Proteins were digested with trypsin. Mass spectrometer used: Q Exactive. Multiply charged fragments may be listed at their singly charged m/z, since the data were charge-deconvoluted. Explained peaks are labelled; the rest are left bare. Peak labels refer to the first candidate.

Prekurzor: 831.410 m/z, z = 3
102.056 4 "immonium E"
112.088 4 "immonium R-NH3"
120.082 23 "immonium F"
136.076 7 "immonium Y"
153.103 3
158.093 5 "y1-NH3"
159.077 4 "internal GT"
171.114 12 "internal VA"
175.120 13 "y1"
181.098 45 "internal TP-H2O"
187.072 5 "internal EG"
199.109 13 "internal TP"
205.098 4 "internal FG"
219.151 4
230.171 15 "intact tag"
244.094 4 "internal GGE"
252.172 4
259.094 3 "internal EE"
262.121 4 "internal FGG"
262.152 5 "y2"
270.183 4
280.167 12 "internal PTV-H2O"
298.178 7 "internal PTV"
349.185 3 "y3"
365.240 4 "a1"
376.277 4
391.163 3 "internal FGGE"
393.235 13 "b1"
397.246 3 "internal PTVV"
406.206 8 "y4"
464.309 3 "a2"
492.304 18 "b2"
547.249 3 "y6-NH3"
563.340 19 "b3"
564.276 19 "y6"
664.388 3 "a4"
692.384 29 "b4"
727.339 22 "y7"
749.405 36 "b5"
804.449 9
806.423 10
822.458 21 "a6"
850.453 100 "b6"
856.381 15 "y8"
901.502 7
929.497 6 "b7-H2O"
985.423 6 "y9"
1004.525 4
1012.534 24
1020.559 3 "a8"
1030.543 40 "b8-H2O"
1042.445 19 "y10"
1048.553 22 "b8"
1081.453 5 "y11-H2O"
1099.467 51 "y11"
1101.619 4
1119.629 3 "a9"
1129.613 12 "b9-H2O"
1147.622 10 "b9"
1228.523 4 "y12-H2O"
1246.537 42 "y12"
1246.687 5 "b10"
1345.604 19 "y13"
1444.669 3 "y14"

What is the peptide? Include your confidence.
[+229.1629]-YVAEGTPTVVFGGEEYGTGSSR, 99%

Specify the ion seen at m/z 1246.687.
mz=1246.687; ion=b10; description=the first 10 residues (YVAEGTPTVV), charge 1+

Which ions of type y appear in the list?
y1, y2, y3, y4, y6, y7, y8, y9, y10, y11, y12, y13 and y14.

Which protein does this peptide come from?
Aconitate hydratase (acnA, Q0K8F1), residues 765 to 786.

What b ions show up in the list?
b1, b2, b3, b4, b5, b6, b8, b9 and b10.